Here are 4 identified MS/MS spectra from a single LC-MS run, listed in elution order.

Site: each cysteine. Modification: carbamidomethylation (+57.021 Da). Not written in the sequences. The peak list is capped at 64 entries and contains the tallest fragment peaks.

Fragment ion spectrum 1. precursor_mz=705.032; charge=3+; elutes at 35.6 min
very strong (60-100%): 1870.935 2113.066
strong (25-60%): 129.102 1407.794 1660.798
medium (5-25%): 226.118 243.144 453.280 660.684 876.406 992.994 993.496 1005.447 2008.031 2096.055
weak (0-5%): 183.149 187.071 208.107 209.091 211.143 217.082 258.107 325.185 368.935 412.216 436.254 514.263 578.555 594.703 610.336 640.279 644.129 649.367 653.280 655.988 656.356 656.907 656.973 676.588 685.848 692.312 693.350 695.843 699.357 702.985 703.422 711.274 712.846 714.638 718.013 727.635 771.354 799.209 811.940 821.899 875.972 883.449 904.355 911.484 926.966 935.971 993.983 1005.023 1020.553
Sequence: KNPLPSKETIEQEKQAGES (prob. 99%)
Fragment assignments: parent+ (2113.07); y17+ (1870.94); y15+ (1660.80); y9+ (1005.45); b18+ (2008.03); b2-NH3+ (226.12); b2+ (243.14); y18++ (992.99); y8+ (876.41); b4+ (453.28); y17-H2O++ (926.97); y17++ (935.97); b16++ (911.48); PSKETI internal (656.36); b15++ (875.97); y15-H2O++ (821.90); b4-NH3+ (436.25); b14++ (811.94); GE internal (187.07); PL-CO internal (183.15); EQ internal (258.11); b11-H2O++ (610.34); NPL internal (325.19); parent-NH3+++ (699.36); QEKQ internal (514.26); y2-H2O+ (217.08); PL internal (211.14)

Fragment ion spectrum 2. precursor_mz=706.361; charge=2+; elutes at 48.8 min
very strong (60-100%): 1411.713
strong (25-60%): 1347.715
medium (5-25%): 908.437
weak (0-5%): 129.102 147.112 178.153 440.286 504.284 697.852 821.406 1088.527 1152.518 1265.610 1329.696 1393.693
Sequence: RQGNFFASPM(+15.99)LK (prob. 90%)
Fragment assignments: parent+ (1411.71); b8+ (908.44); b10+ (1152.52); y1-H2O+ (129.10); y4+ (504.28); b7+ (821.41); parent-NH3++ (697.85); b10-CH4SO+ (1088.53); y1+ (147.11); y4-CH4SO+ (440.29); b11+ (1265.61)

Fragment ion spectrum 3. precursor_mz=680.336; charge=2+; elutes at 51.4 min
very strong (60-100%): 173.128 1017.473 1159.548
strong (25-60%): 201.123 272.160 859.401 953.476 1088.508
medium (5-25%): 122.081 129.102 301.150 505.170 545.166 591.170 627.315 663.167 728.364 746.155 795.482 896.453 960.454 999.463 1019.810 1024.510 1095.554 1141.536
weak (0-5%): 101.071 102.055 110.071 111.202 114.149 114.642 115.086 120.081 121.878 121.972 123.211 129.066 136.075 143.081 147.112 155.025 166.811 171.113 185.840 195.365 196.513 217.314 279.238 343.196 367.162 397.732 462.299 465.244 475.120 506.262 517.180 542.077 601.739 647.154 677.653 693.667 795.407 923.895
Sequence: TVAAGTMTGM(+15.99)LYK (prob. 99%)
Fragment assignments: y11+ (1159.55); y9+ (1017.47); a2+ (173.13); y10+ (1088.51); b2+ (201.12); y7+ (859.40); b3+ (272.16); y9-CH4SO+ (953.48); y11-CH4SO+ (1095.55); y10-CH4SO+ (1024.51); y8+ (960.45); y1-H2O+ (129.10); y6+ (728.36); y11-H2O+ (1141.54); y9-H2O+ (999.46); y5+ (627.32); y8-CH4SO+ (896.45); AAGT internal (301.15); y7-CH4SO+ (795.41); y1+ (147.11); b4+ (343.20); AA internal (143.08); immonium Y (136.08); AA-CO internal (115.09); AG internal (129.07); VA internal (171.11); AG-CO internal (101.07)

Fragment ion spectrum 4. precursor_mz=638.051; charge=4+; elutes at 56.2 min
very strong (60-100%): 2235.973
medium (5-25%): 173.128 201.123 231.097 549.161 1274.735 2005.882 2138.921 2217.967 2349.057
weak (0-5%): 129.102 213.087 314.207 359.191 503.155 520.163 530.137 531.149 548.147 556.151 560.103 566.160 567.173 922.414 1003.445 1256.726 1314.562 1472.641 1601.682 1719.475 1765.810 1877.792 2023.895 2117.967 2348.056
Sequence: SLIPDEEEEKEEAKSAEFEKPD (prob. 90%)
Fragment assignments: y19+ (2235.97); y20+ (2349.06); y17-H2O+ (2005.88); y18+ (2138.92); b2+ (201.12); a2+ (173.13); y2+ (231.10); y19-H2O+ (2217.97); y17+ (2023.90); y15+ (1765.81); y8+ (922.41); b3+ (314.21); y17-H2O++ (1003.45); y2-H2O+ (213.09); y3+ (359.19)

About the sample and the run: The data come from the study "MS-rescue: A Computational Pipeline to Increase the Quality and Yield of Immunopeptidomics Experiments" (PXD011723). The sample is from Homo sapiens. Experimental condition: strain: Jurkat; material: cells; health: T-cell acute lymphoblastic leukemia; treatment: lysis with Triton X-100; dose: 0.113% (w/v); detergent concentration: high relative to critical micelle concentration; extract: HLA class I immunoprecipitation (W6/32); fraction: pooled odd fractions. A protease was not used on the sample before the peptides were measured. The instrument was Orbitrap Fusion Lumos.